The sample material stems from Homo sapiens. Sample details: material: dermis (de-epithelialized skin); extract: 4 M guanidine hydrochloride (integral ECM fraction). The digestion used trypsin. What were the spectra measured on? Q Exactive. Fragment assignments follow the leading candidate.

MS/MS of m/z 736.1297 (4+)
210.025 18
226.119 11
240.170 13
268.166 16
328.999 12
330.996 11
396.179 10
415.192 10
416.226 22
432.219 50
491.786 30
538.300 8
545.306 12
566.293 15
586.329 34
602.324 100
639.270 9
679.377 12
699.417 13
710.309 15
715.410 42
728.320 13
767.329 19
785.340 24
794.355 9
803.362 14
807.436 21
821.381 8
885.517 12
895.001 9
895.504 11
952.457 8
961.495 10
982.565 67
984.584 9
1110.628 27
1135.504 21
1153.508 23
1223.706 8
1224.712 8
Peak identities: 432.22 y_4; 545.31 y_5 +L; 602.32 y_6 +G; 715.41 y_7 +L; 885.52 y_9 +GI; 982.57 y_10 +P; 491.79 y_10++; 1110.63 y_12 +GA; 1223.71 y_13 +L; 895.00 y_19++; 728.32 b_9; 785.34 b_10 +G; 1153.51 b_14; 415.19 y_4-NH3; 639.27 b_8-H2O; 710.31 b_9-H2O; 767.33 b_10-H2O; 1135.50 b_14-H2O; 226.12 int. PQ; 268.17 int. PGI; 566.29 int. P[Oxidation]GPQGL; 895.50 y_19++ iso1; 1224.71 y_13 iso1
Proposed sequence: GPSGEAGTAGPP[Oxidation]GTP[Oxidation]GPQGLLGAPGILGLP[Oxidation]GSR [0.35]
Precursor neutral mass: 2940.490 Da